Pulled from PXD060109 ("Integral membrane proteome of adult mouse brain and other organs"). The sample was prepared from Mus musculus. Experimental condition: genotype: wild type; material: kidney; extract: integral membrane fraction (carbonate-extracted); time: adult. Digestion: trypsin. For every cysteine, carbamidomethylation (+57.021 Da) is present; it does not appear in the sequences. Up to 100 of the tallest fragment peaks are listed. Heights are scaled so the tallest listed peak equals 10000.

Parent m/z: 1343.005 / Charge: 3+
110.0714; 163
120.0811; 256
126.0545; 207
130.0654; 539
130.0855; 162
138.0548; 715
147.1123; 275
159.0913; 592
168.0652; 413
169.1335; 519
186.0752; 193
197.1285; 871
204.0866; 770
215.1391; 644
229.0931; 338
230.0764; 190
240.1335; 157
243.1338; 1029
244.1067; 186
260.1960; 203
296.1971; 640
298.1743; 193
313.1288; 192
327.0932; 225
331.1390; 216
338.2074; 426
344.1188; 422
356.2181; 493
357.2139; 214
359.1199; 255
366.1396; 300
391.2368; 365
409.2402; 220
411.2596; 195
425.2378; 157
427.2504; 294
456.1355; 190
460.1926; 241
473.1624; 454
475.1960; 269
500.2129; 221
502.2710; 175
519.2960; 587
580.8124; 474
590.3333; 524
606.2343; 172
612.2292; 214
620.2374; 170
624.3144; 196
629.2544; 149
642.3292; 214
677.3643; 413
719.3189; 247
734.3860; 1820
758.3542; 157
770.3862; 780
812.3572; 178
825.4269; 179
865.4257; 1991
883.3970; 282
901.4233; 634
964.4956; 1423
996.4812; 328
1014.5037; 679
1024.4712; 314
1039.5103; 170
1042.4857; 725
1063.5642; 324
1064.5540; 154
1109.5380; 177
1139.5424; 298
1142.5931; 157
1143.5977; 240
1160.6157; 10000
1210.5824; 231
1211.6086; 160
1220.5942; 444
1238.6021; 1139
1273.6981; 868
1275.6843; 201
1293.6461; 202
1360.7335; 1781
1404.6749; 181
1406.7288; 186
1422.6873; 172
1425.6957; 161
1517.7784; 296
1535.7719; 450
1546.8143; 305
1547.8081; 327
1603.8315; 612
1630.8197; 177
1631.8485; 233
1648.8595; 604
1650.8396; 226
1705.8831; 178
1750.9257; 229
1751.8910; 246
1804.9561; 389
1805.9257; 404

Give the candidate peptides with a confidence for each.
* ELLASEDFHPVPSIIGVNNDEFGWSIPVVMGSAQMIK [near certain]

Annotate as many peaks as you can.
110.07: Imm-H
120.08: Imm-F
130.09: y1-NH3+
147.11: y1+
159.09: Imm-W
169.13: internal PV-CO
197.13: internal PV
215.14: a2+
229.09: internal NN
230.08: internal ND
243.13: b2+
244.11: internal GW
260.20: y2+
296.20: internal PVV
298.17: internal PSI
313.13: internal GWS-H2O
331.14: internal GWS
338.21: b3-H2O+
344.12: internal NND
356.22: b3+
359.12: internal NDE
391.24: y3+
409.24: b4-H2O+
411.26: internal PSII
427.25: b4+
473.16: internal NNDE
502.27: y4-NH3+
519.30: y4+
580.81: y11++
590.33: y5+
677.36: y6+
734.39: y7+
758.35: b7+
865.43: y8+
964.50: y9+
1024.47: b9-H2O+
1042.49: b9+
1063.56: y10+
1139.54: b10+
1143.60: y11-NH3+
1160.62: y11+
1220.59: b11-H2O+
1238.60: b11+
1273.70: y12+
1360.73: y13+
1404.67: b13-H2O+
1422.69: b13+
1425.70: b26-NH3++
1535.77: b14+
1546.81: y14+
1547.81: y14+ M+1
1603.83: y15+
1648.86: b15+
1705.88: b16+
1804.96: b17+

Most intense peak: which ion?
The signal at m/z 1160.6157 is annotated y11+: the last 11 residues (PVVMGSAQMIK), charge 1+.

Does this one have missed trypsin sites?
None present.